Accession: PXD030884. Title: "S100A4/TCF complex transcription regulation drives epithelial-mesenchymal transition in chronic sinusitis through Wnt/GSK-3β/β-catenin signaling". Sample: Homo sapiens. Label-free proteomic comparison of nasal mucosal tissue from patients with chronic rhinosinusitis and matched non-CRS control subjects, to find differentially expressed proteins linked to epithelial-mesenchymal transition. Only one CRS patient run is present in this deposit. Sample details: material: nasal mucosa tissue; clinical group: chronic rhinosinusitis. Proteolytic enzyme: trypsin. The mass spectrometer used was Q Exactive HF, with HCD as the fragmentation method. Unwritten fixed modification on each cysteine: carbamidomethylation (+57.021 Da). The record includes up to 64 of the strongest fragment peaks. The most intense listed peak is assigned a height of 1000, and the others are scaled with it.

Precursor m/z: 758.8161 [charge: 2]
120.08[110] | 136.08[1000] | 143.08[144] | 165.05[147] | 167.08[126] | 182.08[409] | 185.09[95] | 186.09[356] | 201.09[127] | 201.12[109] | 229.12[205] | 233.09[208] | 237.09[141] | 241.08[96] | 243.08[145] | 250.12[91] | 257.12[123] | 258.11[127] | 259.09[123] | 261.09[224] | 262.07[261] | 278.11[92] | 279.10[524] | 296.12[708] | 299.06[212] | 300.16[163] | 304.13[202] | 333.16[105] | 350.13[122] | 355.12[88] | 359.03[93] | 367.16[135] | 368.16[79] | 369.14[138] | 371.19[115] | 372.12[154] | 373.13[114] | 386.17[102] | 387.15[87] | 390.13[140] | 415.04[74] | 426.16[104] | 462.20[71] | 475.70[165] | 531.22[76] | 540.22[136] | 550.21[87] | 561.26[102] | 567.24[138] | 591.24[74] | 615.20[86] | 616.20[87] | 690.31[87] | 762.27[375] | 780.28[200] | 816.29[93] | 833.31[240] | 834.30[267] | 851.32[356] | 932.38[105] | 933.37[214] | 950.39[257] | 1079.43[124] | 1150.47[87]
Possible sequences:
#1 EMEENFAVEAANY: 99%
Monoisotopic mass: 1515.6188 Da
Backbone bonds with an ion: 9 of 12
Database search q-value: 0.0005
Protein match: Vimentin (VIM, P08670)
Taxon: Homo sapiens
Measured neutral mass: 1515.618 Da
Order not shown by the fragments: E1-M2, E4-F6
Matched peaks:
120.08 → F immonium
136.08 → Y immonium
143.08 → internal AA
182.08 → y1
186.09 → internal AN
201.09 → internal EA
201.12 → internal VE-CO
229.12 → internal VE
233.09 → a2
241.08 → internal EE-H2O
243.08 → b2-H2O
257.12 → internal AAN
259.09 → internal EE
261.09 → b2
278.11 → y2-H2O
279.10 → y2-NH3
296.12 → y2
300.16 → internal AVE
333.16 → internal NFA
350.13 → y3-NH3
355.12 → internal EEN-H2O
367.16 → y3
371.19 → internal AVEA
372.12 → b3-H2O
373.13 → internal EEN
386.17 → internal EAAN
390.13 → b3
462.20 → internal ENFA
550.21 → y5-NH3
567.24 → y5
615.20 → b5-H2O
762.27 → b6-H2O
780.28 → b6
833.31 → b7-H2O
834.30 → b7-NH3
851.32 → b7
932.38 → b8-H2O
933.37 → b8-NH3
950.39 → b8
1079.43 → b9
1150.47 → b10